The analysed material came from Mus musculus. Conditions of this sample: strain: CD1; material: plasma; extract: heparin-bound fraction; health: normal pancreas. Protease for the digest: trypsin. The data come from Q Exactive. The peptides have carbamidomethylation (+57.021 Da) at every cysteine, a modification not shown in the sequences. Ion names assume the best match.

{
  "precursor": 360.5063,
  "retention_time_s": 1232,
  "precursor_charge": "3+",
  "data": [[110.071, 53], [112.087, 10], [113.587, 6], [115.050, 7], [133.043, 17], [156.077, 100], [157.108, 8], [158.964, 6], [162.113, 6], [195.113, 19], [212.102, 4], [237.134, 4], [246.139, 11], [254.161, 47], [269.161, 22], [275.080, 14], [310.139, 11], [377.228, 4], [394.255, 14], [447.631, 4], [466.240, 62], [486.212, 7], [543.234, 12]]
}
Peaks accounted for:
156.08 y(1)
269.16 y(2)
486.21 y(4)
543.23 y(5)
254.16 b(2)
466.24 b(4)
237.13 b(2)-NH3
115.05 int. GG
195.11 int. PP
275.08 int. GGC
310.14 int. PPD
110.07 Imm-H
112.09 Imm-R-NH3
133.04 Imm-C(cam)
Plausible peptides:
1. RPPDAGGCLH | almost certain, 99%
Mods: only the fixed ones | Calculated mass: 1078.4978 Da | Mass error: -0.7 ppm | Share of listed intensity explained: 86% | Cleavages seen: 6 of 9 | Protein match: Fibrinogen beta chain (Fgb, Q8K0E8) | Location: 78-87 | Neutral mass: 1078.497 Da | Residues whose order the peaks leave open: R1-P2, P3-D4, G7-C8